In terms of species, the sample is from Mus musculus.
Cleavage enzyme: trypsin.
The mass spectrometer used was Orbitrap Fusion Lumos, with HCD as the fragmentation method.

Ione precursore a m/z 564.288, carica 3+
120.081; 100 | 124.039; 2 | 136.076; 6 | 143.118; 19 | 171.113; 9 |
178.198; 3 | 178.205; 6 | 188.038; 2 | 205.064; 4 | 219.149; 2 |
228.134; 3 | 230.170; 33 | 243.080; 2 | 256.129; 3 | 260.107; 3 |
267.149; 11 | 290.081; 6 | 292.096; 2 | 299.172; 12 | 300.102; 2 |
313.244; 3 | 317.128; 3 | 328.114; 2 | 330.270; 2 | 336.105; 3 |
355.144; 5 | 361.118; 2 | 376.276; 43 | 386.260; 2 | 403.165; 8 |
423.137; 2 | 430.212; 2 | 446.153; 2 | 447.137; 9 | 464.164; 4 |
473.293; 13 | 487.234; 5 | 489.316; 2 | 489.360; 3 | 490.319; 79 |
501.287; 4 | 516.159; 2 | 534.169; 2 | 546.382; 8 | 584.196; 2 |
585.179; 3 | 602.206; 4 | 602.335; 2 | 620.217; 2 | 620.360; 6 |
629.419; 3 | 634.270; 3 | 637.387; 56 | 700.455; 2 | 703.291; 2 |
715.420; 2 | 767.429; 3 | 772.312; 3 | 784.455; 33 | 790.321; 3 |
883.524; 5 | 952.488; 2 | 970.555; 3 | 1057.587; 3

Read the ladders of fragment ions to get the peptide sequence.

Precursor m/z 564.288 at 3+ works out to 1689.842 Da neutral mass.

y-ion ladder, read starting at the C-terminus, from H2O plus a proton (19.018):
y1 376.276: +357.258 = K(+229.16)
y2 490.319: +114.043 = N
y3 637.387: +147.068 = F
y4 784.455: +147.068 = F
y5 883.524: +99.069 = V
y6 970.555: +87.031 = S
y7 1057.587: +87.032 = S
Gap from the last y ion to MH+: 633.26 = an open gap

b ladder as read from the N-terminus, with a proton (1.007) as the base:
b2 171.113: +170.106 = tentatively A + V, or G + L/I, order unknown
b3 299.172: +128.059 = Q
b4 430.212: +131.040 = M
b5 487.234: +57.022 = G
b6 634.270: +147.036 = M(+15.99)

Together the steps give [170.106 Da]QMGM(ox)SSVFFNK(tmt), with each open stretch written as its mass.

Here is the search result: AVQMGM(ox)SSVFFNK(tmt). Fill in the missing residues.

170.106 Da is AV, whose residues add up to 170.106.
Peptide mass: 1689.842 Da (calculated).

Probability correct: 98%
Fragment assignments: 120.081 -> imm F; 490.319 -> y(2); 637.387 -> y(3); 376.276 -> y(1); 784.455 -> y(4); 230.170 -> whole tag; 143.118 -> a(2); 473.293 -> y(2)-NH3; 299.172 -> b(3); 171.113 -> b(2); 620.360 -> y(3)-NH3; 883.524 -> y(5); 487.234 -> b(5); 464.164 -> int QMGM(ox); 205.064 -> int GM(ox); 317.128 -> int QMG; 790.321 -> b(8)-H2O; 336.105 -> int MGM(ox); 970.555 -> y(6); 634.270 -> b(6); 260.107 -> int QM; 228.134 -> int VQ; 1057.587 -> y(7); 767.429 -> y(4)-NH3; 703.291 -> b(7)-H2O; 292.096 -> int GM(ox)S; 423.137 -> int MGM(ox)S; 430.212 -> b(4)